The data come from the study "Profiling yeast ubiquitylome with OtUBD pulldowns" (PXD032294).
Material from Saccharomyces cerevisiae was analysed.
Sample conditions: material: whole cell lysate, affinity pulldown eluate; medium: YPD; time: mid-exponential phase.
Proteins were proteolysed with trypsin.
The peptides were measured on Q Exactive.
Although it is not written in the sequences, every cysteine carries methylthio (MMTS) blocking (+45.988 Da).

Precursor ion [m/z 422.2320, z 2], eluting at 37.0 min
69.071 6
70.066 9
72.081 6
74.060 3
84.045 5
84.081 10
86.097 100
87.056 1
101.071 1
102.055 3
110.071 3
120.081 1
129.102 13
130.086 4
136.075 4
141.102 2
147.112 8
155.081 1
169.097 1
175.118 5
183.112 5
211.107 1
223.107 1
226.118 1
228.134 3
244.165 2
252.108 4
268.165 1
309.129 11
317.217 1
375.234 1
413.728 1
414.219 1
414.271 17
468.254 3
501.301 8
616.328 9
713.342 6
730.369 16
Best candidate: INDSPGLK
Confidence: high, 99%
Modified residues: none
Chemical formula: C36H62N10O13
Precursor error: -0.4 ppm
From protein: Ubiquitin carboxyl-terminal hydrolase 2 (UBP2, Q01476)
Protein's organism: Saccharomyces cerevisiae
Observed mass: 842.449 Da
Residues the ladder does not order: G6-L7
Peak labels:
immonium P 70.07
immonium K-NH3 84.08
immonium L/I 86.10
immonium N 87.06
y1-H2O 129.10
y1-NH3 130.09
y1 147.11
internal-PG 155.08
b2-NH3 211.11
b2 228.13
internal-PGL 268.17
y3 317.22
y4 414.27
y5 501.30
y6 616.33
y7-NH3 713.34
y7 730.37